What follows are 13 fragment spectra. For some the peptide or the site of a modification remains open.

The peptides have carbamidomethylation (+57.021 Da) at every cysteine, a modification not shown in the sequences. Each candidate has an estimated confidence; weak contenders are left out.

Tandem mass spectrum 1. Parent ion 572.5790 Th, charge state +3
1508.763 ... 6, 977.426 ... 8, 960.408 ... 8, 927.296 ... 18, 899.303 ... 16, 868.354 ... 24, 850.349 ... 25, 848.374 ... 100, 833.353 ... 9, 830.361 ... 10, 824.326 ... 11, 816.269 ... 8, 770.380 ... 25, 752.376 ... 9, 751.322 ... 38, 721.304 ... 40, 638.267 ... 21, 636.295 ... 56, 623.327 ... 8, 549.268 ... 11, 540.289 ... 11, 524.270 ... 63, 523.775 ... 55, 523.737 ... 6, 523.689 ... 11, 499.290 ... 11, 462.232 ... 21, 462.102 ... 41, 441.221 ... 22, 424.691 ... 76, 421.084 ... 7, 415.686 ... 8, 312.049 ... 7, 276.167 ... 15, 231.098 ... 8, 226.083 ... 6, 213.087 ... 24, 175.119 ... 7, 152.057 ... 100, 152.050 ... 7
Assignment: RNS[Phospho]TVTEPDSSGETR
Reliability: more likely than not, 80%
Lower-ranked matches: RNST[Phospho]VTEPDSSGETR (less likely, 20%)
The fragments leave the site open.
Assigned peaks for the leading candidate:
175.119,y1
276.167,y2
462.232,y4
549.268,y5
636.295,y6
751.322,y7
848.374,y8
424.691,y8²⁺
977.426,y9
638.267,b5
868.354,b7
830.361,y8-H2O
415.686,y8-H2O²⁺
441.221,b4-H3PO4
540.289,b5-H3PO4
721.304,b6-H2O
770.380,b7-H3PO4
850.349,b7-H2O
213.087,internal PD
231.098,internal TE

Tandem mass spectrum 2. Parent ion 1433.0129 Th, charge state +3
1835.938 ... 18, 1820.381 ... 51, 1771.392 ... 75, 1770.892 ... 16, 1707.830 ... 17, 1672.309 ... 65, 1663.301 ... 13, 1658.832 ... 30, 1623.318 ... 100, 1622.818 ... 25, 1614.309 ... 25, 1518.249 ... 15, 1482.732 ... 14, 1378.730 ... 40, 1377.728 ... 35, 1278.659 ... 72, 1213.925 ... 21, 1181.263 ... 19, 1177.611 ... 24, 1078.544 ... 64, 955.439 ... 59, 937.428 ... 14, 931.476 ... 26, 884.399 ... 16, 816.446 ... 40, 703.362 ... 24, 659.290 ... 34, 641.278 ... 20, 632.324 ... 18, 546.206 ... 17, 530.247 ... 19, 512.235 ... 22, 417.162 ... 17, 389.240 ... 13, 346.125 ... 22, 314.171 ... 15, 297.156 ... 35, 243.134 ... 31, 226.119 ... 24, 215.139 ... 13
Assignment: no confident match

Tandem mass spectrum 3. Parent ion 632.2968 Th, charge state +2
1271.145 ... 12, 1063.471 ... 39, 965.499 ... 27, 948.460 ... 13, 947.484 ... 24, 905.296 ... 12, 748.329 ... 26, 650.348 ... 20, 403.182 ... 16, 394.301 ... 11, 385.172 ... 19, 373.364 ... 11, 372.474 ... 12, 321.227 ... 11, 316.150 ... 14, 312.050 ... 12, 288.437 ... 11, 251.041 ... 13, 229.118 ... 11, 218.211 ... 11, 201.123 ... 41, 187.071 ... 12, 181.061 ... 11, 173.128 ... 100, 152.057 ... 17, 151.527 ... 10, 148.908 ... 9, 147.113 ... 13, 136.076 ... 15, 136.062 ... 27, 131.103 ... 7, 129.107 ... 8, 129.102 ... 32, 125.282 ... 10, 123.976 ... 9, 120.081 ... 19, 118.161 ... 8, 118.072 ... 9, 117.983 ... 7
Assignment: SIDSISSS[Phospho]FIK
Reliability: about even, 40%
Lower-ranked matches: SIDSIS[Phospho]SSFIK (less likely, 30%); SIDSISS[Phospho]SFIK (less likely, 30%)
The fragments leave the site open.
Assigned peaks for the leading candidate:
147.113,y1
748.329,y6
1063.471,y9
201.123,b2
316.150,b3
403.182,b4
129.102,y1-H2O
650.348,y6-H3PO4
965.499,y9-H3PO4
385.172,b4-H2O
173.128,a2
229.118,internal ID
120.081,imm. F

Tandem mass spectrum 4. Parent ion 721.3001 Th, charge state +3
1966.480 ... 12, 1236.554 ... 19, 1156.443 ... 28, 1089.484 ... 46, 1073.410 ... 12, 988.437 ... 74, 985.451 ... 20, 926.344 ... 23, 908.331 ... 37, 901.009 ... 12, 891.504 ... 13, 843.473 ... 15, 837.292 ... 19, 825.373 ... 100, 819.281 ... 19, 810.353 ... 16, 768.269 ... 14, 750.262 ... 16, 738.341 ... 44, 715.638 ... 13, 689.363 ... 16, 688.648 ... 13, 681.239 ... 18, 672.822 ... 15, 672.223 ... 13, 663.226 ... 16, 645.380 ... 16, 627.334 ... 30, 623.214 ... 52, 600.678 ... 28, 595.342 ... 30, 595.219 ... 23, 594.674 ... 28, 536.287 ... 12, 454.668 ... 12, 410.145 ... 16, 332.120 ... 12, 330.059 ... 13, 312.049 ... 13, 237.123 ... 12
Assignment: none found

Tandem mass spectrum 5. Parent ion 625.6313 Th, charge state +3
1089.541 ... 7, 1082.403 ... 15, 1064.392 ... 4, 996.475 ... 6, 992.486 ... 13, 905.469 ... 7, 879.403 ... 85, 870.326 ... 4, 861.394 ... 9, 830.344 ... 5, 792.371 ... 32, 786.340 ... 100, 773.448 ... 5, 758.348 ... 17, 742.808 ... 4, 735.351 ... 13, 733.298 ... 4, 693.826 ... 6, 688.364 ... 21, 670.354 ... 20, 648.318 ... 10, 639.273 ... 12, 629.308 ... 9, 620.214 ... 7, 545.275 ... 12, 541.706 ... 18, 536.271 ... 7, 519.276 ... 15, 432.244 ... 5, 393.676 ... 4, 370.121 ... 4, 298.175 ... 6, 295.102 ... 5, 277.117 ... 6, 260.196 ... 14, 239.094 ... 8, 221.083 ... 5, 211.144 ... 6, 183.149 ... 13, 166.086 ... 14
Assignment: KTS[Phospho]ELFPLSGSESGDIK
Reliability: about even, 60%
Lower-ranked matches: KT[Phospho]SELFPLSGSESGDIK (less likely, 35%)
The fragments leave the site open.
Assigned peaks for the leading candidate:
260.196,y2
432.244,y4
519.276,y5
648.318,y6
735.351,y7
792.371,y8
879.403,y9
992.486,y10
1089.541,y11
545.275,y11²⁺
639.273,b5
786.340,b6
393.676,b6²⁺
996.475,b8
861.394,y9-H2O
536.271,y11-H2O²⁺
688.364,b6-H3PO4
758.348,a6
183.149,internal PL-CO
211.144,internal PL
298.175,internal PLS

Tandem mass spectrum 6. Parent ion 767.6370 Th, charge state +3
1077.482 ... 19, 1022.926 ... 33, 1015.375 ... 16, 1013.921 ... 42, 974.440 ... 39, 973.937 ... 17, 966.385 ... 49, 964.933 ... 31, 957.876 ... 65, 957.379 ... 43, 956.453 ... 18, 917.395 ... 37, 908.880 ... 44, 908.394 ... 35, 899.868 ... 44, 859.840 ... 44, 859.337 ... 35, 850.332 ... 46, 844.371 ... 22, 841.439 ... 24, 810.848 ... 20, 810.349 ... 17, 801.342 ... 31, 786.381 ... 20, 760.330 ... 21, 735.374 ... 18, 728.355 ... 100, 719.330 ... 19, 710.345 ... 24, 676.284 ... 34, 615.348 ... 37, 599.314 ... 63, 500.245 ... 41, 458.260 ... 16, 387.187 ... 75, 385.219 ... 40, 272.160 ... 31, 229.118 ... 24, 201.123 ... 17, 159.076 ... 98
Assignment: SALDVGEHS[Phospho]DS[Phospho]SDIEVDHTK
Reliability: about even, 40%
Lower-ranked matches: SALDVGEHS[Phospho]DSS[Phospho]DIEVDHTK (less likely, 30%); SALDVGEHSDS[Phospho]S[Phospho]DIEVDHTK (less likely, 25%)
The fragments leave the site open.
Assigned peaks for the leading candidate:
385.219,y3
500.245,y4
599.314,y5
728.355,y6
841.439,y7
1015.375,y17²⁺
159.076,b2
272.160,b3
387.187,b4
710.345,y6-H2O
859.337,y15-H3PO4²⁺
966.385,y17-H3PO4²⁺
1022.926,y18-H3PO4²⁺
201.123,internal LD-CO
229.118,internal LD
859.840,y15-H3PO4²⁺+i

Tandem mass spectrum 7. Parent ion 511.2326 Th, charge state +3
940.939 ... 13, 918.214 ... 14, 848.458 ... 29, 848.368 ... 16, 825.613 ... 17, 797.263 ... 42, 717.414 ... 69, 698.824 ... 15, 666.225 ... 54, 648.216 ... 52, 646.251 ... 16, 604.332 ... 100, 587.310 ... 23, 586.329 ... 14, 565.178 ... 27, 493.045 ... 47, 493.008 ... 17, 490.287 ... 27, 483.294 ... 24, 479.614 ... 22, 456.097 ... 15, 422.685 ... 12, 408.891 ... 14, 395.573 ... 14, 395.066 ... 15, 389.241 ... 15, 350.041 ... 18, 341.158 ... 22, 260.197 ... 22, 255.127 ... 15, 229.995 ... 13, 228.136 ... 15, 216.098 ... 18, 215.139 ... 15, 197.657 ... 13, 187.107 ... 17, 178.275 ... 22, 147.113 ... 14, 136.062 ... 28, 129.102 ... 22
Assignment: RDS[Phospho]GSTMINTELK
Reliability: highly likely, 90%
Lower-ranked matches: RDSGS[Phospho]TMINTELK (less likely, 5%)
The fragments leave the site open.
Matched intensity: 51% | Bonds covered: 7 of 12
Assigned peaks for the leading candidate:
147.113,y1
260.197,y2
389.241,y3
490.287,y4
604.332,y5
717.414,y6
848.458,y7
129.102,y1-H2O
587.310,y5-NH3
341.158,b3-H3PO4
565.178,b5-H2O
666.225,b6-H2O
797.263,b7-H2O
216.098,internal NT
228.136,internal IN

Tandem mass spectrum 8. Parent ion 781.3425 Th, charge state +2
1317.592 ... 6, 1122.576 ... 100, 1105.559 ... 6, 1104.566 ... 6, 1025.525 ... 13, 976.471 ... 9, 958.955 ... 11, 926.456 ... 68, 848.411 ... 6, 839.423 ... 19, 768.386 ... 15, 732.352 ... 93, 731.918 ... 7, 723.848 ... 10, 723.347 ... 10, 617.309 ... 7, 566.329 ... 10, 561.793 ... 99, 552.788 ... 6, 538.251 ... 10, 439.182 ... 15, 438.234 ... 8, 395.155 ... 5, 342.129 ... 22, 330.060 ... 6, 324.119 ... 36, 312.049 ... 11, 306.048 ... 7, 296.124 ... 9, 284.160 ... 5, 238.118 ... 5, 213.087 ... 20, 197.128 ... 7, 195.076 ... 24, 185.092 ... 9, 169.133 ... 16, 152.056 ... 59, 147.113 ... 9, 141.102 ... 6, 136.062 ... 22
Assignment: [Acetyl]-S[Phospho]TEPVSASDKYQK
Reliability: highly likely, 85%
Lower-ranked matches: [Acetyl]-ST[Phospho]EPVSASDKYQK (less likely, 15%)
The fragments leave the site open.
Matched intensity: 69% | Bonds covered: 8 of 12
Assigned peaks for the leading candidate:
147.113,y1
438.234,y3
566.329,y4
768.386,y6
839.423,y7
926.456,y8
1025.525,y9
1122.576,y10
561.793,y10²⁺
1104.566,y10-H2O
1105.559,y10-NH3
552.788,y10-H2O²⁺
617.309,y11-H2O²⁺
213.087,b2-H3PO4
342.129,b3-H3PO4
439.182,b4-H3PO4
538.251,b5-H3PO4
1317.592,b12-H3PO4
732.352,precursor-H3PO4²⁺
169.133,internal PV-CO
197.128,internal PV
284.160,internal PVS

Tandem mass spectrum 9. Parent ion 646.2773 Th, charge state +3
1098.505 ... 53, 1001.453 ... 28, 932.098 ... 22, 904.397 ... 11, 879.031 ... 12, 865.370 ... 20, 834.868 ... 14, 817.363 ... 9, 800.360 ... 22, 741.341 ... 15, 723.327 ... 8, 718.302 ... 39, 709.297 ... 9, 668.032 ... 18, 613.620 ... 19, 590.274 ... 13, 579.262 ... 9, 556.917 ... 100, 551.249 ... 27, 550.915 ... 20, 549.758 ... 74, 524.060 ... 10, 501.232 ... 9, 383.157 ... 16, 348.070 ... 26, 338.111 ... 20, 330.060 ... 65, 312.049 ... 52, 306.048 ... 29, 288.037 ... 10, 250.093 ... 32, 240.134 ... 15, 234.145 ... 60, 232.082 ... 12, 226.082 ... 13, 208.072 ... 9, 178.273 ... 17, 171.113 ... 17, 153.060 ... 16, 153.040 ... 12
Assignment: none found

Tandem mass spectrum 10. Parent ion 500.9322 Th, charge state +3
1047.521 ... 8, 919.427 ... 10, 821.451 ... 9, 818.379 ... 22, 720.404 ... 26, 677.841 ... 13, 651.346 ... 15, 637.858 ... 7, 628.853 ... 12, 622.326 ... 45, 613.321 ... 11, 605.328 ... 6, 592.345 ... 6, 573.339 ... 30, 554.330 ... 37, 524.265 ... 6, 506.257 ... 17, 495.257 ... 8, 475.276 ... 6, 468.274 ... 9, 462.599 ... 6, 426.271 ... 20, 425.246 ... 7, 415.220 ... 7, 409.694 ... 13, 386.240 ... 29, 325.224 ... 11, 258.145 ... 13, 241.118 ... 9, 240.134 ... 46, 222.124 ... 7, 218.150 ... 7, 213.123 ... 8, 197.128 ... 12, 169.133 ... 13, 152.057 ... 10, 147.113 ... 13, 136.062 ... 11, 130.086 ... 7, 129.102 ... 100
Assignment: KEPVKTPS[Phospho]PAPAAK
Reliability: almost certain, 99%
Matched intensity: 87% | Bonds covered: 8 of 13
Assigned peaks:
147.113,y1
218.150,y2
386.240,y4
554.330,y6
818.379,y8
409.694,y8²⁺
919.427,y9
1047.521,y10
524.265,y10²⁺
622.326,y12²⁺
415.220,y12³⁺
258.145,b2
677.841,b13²⁺
129.102,y1-H2O
130.086,y1-NH3
720.404,y8-H3PO4
821.451,y9-H3PO4
475.276,y10-H3PO4²⁺
573.339,y12-H3PO4²⁺
613.321,y12-H2O²⁺
637.858,y13-H3PO4²⁺
240.134,b2-H2O
241.118,b2-NH3
425.246,b8-H3PO4²⁺
628.853,b13-H3PO4²⁺
468.274,precursor-H3PO4³⁺
495.257,precursor-NH3³⁺
169.133,internal PV-CO
197.128,internal PV
325.224,internal PVK
426.271,internal PVKT

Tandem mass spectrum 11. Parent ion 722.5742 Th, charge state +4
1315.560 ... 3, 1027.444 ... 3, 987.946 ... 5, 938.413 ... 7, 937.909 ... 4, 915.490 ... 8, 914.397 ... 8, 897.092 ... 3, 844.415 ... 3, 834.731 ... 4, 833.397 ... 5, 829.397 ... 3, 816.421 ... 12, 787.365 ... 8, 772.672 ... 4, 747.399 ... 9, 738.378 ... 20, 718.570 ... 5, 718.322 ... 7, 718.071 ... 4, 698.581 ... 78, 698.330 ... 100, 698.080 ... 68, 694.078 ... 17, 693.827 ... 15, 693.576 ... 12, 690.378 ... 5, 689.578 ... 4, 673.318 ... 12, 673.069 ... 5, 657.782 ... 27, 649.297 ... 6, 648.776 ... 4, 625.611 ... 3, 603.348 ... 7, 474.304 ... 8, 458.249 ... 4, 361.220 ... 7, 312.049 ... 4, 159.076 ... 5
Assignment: none found

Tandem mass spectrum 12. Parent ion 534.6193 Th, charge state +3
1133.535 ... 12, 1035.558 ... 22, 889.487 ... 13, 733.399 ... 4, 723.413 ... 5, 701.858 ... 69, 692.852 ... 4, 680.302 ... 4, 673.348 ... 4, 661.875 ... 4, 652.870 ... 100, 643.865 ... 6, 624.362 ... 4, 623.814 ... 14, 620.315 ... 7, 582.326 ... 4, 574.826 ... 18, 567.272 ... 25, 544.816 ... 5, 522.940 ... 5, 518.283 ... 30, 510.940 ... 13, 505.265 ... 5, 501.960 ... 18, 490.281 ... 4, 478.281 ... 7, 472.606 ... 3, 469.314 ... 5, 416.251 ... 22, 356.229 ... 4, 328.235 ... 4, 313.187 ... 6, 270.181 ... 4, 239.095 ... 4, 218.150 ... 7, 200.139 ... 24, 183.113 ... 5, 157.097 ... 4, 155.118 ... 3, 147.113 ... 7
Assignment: AKGVIPERAPS[Phospho]PTAK
Reliability: almost certain, 99%
Matched intensity: 86% | Bonds covered: 9 of 14
Assigned peaks:
147.113,y1
218.150,y2
416.251,y4
680.302,y6
1133.535,y10
567.272,y10²⁺
623.814,y11²⁺
673.348,y12²⁺
701.858,y13²⁺
510.940,y14³⁺
200.139,b2
356.229,b4
469.314,b5
692.852,b13²⁺
582.326,y6-H3PO4
1035.558,y10-H3PO4
518.283,y10-H3PO4²⁺
574.826,y11-H3PO4²⁺
624.362,y12-H3PO4²⁺
652.870,y13-H3PO4²⁺
183.113,b2-NH3
544.816,b11-H3PO4²⁺
643.865,b13-H3PO4²⁺
328.235,a4
501.960,precursor-H3PO4³⁺
157.097,internal GV
270.181,internal GVI

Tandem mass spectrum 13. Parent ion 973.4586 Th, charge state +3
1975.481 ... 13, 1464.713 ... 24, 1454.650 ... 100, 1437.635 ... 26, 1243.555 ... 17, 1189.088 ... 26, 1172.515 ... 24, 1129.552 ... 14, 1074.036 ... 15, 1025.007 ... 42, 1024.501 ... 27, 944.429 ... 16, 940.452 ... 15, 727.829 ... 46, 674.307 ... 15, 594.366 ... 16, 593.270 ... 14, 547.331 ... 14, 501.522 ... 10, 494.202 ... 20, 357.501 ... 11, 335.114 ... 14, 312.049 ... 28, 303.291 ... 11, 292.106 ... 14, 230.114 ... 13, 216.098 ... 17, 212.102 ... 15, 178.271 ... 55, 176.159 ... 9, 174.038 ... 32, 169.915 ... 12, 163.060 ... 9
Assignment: unidentified

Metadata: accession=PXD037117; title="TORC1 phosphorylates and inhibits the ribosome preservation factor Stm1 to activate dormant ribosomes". The study's record names Saccharomyces cerevisiae and Homo sapiens. Instrument for these spectra: Orbitrap Fusion Lumos.